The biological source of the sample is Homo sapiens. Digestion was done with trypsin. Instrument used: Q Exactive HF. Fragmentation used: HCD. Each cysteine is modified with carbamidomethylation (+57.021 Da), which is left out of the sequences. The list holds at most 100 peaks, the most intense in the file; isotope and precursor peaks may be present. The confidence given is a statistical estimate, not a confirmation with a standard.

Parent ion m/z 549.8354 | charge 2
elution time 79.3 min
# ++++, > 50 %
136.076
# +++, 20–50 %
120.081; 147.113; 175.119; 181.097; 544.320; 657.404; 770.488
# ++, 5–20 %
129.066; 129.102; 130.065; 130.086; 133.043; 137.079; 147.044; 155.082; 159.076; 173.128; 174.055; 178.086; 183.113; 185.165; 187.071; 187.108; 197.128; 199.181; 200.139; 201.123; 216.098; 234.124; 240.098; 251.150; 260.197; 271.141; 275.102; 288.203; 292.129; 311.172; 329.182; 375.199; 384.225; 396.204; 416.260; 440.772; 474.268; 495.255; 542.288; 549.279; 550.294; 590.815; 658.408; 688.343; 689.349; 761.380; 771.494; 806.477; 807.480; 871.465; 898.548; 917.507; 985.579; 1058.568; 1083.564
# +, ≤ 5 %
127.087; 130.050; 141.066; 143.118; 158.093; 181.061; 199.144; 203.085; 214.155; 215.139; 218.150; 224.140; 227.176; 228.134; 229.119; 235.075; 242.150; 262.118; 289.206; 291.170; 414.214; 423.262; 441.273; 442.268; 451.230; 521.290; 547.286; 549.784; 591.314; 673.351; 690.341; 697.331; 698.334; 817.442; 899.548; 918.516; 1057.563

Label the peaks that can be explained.
y1 at 175.119, y2 at 288.203, y3 at 416.260, y4 at 544.320, y5 at 657.404, y6 at 770.488, y7 at 898.548, y8 at 985.579, b2 at 201.123, b3 at 329.182, b4 at 442.268, y1-NH3 at 158.093, b2-H2O at 183.113, b3-H2O at 311.172, a2 at 173.128, y2 13C at 289.206, y5 13C at 658.408, y6 13C at 771.494, y7 13C at 899.548

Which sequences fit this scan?
1. LSQLIQQLR (confidence 99%)

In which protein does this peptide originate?
Conserved oligomeric Golgi complex subunit 8 (COG8, Q96MW5), residues 209 to 217.

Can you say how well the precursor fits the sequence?
Calculation gives m/z 549.8351, hence an error of +0.5 ppm.